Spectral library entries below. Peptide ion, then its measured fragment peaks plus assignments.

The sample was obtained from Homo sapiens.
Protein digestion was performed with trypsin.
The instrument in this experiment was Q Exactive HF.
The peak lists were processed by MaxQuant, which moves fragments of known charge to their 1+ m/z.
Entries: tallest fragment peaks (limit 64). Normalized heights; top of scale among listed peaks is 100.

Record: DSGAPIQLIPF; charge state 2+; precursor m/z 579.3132
- 148.535   3
- 166.086   4 "y1"
- 175.071   4 "a2"
- 183.149   19 "int(PI-CO)"
- 185.055   12 "b2-H2O"
- 196.552   2
- 211.144   15 "int(PI)"
- 217.133   4
- 228.169   6
- 242.078   14 "b3-H2O"
- 242.149   7 "int(IQ)"
- 260.087   9 "b3"
- 263.139   100 "y2"
- 263.170   5
- 268.884   3
- 296.983   2
- 321.187   3
- 331.124   7 "b4"
- 338.208   3
- 339.202   48 "int(PIQ)"
- 355.235   4 "int(IQL)"
- 399.188   4
- 424.293   3
- 444.200   3
- 452.287   21 "int(PIQL)"
- 541.261   4 "b6"
- 669.322   3 "b7"
- 782.415   3
Estimated confidence: very high

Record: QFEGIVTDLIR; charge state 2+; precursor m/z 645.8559
- 158.092   5 "y1-NH3"
- 173.129   7 "int(VT-CO)"
- 175.119   26 "y1"
- 185.091   6
- 187.071   19 "int(EG)"
- 199.179   7
- 201.123   12 "int(VT)"
- 230.130   38
- 231.113   63
- 237.122   7
- 248.139   33 "a2"
- 254.150   7
- 258.123   20 "b2-H2O"
- 259.108   22 "b2-NH3"
- 269.161   11
- 274.701   6
- 276.133   7 "b2"
- 288.205   8 "y2"
- 367.136   17
- 387.170   12 "b3-H2O"
- 388.149   14 "b3-NH3"
- 401.287   38 "y3"
- 440.261   18
- 444.186   10 "b4-H2O"
- 445.172   16 "b4-NH3"
- 477.286   8
- 480.222   14
- 529.271   7
- 537.316   68
- 544.593   7
- 593.303   10
- 595.327   17
- 617.364   57 "y5"
- 636.849   23 "precursor-H2O 2+"
- 636.960   6
- 707.417   8
- 716.432   100 "y6"
- 733.359   7
- 808.455   7
- 829.504   15 "y7"
- 830.520   7
- 872.411   7 "b8-H2O"
- 886.538   90 "y8"
- 997.572   13 "y9-H2O"
- 1013.465   10
- 1014.482   7
- 1015.584   69 "y9"
- 1016.571   23
- 1162.646   11 "y10"
Estimated confidence: very high